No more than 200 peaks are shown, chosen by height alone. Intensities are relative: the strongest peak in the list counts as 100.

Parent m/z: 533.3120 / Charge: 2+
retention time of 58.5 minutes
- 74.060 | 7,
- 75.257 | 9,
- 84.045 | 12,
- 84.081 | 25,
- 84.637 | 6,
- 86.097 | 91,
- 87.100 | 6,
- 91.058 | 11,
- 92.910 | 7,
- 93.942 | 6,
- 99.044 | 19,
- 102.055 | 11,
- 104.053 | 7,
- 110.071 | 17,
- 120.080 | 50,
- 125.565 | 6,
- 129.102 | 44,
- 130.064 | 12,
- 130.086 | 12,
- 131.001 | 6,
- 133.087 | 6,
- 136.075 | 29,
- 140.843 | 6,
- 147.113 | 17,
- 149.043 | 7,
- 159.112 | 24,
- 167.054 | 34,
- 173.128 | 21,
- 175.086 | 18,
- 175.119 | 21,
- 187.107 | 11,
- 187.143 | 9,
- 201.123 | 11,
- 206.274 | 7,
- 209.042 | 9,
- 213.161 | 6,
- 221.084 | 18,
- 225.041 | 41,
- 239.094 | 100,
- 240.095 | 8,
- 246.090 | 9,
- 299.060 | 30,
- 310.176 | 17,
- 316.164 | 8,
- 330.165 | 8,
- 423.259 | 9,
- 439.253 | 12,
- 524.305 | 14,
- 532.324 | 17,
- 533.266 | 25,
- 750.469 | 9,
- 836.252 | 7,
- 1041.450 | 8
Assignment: VSELLTLYK - 99%
Modifications: none; Molecular formula: C50H84N10O15; Calculated monoisotopic mass: 1064.6118 Da; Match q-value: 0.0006; Protein match: Biopolymer transport protein exbB (exbB, A0A0K2G8P5); Location: 128-136; Species: Nitrospira moscoviensis; Neutral mass: 1064.609 Da
Ions assigned: 74.060 (immonium T); 84.045 (immonium E-H2O); 84.081 (immonium K-NH3); 86.097 (immonium L/I); 87.100 (immonium L/I isotope); 102.055 (immonium E); 129.102 (y1-H2O); 130.086 (y1-NH3); 136.075 (immonium Y); 147.113 (y1); 159.112 (a2); 187.107 (b2); 310.176 (y2); 330.165 (SEL internal); 423.259 (y3); 524.305 (y4); 750.469 (y6)

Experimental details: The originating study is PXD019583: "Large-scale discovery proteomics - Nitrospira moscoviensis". The sample material stems from Nitrospira moscoviensis. The digest was prepared with trypsin. Measured on Q Exactive.